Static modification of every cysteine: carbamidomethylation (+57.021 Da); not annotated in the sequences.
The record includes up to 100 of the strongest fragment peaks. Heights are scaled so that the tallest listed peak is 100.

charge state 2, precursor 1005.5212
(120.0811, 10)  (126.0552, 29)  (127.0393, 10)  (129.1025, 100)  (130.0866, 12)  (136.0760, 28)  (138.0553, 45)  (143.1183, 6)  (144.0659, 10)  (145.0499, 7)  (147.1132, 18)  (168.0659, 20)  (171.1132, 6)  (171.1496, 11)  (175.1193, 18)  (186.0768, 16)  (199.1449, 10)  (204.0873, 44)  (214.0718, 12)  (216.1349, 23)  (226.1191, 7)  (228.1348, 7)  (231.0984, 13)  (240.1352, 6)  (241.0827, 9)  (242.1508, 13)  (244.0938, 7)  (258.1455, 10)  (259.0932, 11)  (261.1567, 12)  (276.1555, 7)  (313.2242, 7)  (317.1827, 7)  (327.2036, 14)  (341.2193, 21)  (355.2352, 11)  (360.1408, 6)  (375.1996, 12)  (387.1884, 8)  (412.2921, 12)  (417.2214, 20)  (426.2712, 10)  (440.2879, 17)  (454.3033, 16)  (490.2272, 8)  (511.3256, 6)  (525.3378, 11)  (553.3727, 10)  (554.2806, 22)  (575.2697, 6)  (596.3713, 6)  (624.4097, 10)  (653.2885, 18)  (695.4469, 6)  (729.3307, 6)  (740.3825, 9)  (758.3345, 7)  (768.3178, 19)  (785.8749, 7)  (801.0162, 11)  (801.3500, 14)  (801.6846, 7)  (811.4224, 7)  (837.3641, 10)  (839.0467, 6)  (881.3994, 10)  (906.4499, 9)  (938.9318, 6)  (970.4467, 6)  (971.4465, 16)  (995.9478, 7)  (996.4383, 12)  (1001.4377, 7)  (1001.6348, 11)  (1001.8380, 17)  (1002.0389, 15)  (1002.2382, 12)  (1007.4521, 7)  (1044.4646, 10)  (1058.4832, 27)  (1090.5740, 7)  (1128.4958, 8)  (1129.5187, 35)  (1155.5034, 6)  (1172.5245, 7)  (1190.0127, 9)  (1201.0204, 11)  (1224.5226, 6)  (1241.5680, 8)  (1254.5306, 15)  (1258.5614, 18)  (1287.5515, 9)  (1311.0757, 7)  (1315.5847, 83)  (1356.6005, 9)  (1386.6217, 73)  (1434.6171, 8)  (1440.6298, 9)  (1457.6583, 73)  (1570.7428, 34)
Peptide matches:
1. VVAGLLAAGEASCASVHGANR (confidence 99%)
Modified residues: only the fixed ones | Matched intensity: 41% | Cleavages seen: 15 of 20 | Measured neutral mass: 2009.028 Da
Peak labels:
171.1496 → a2+
175.1193 → y1+
199.1449 → b2+
228.1348 → int. VAG
240.1352 → int. ASV-H2O
242.1508 → int. AGL
258.1455 → int. ASV
327.2036 → b4+
341.2193 → int. VAGL
355.2352 → int. AGLL
412.2921 → a5+
417.2214 → y4+
440.2879 → b5+
553.3727 → b6+
554.2806 → y5+
624.4097 → b7+
695.4469 → b8+
729.3307 → y15++
740.3825 → y7+
785.8749 → y16++
811.4224 → y8+
906.4499 → y19++
971.4465 → y9+
1058.4832 → y10+
1129.5187 → y11+
1258.5614 → y12+
1315.5847 → y13+
1386.6217 → y14+
1440.6298 → y15-NH3+
1457.6583 → y15+
1570.7428 → y16+

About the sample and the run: Biological source: Bombyx mori. The sample: extract: HILIC glycopeptide enrichment, trypsin in-solution digest. Proteins were proteolysed with trypsin. The instrument was Q Exactive HF, and the fragmentation method was HCD.